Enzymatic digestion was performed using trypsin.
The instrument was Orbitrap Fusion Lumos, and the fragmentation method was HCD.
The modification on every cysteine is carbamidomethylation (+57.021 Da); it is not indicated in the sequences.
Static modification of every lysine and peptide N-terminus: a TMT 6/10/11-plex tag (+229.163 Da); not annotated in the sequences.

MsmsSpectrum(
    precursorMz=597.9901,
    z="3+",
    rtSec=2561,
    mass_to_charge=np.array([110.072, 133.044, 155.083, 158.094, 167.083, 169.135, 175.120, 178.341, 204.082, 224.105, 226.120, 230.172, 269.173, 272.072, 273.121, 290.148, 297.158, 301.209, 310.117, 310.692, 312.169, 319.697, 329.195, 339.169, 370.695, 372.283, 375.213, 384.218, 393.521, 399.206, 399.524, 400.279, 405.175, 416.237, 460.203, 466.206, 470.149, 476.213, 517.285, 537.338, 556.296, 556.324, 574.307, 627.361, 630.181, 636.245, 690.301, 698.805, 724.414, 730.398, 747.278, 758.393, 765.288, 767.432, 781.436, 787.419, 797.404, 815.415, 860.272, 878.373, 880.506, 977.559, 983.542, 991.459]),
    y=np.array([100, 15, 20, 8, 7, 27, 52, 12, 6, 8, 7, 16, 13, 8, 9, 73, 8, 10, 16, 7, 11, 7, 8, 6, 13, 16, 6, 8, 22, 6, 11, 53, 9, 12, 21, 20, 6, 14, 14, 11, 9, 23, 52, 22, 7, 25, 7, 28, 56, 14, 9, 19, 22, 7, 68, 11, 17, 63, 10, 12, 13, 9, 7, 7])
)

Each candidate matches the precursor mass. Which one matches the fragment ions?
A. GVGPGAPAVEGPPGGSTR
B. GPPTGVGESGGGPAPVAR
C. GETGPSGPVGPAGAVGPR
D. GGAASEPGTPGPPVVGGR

It is C, GETGPSGPVGPAGAVGPR. Series b and y, matched ions: 1 for A, 3 for B, 13 for C and 1 for D.

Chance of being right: 99%
Ion assignments:
  781.44 y(9)
  815.42 b(7)
  724.41 y(8)
  175.12 y(1)
  574.31 b(4)
  556.32 y(6)
  627.36 y(7)
  758.39 b(6)
  797.40 b(7)-H2O
  230.17 intact tag
  730.40 a(6)
  517.29 b(3)
  880.51 y(10)
  416.24 b(2)
  787.42 a(7)
  312.17 y(3)-NH3
  977.56 y(11)
  556.30 b(4)-H2O
  297.16 int(PAGA)
  329.20 y(3)
  158.09 y(1)-NH3
  226.12 int(GPA)
  339.17 int(PSGP)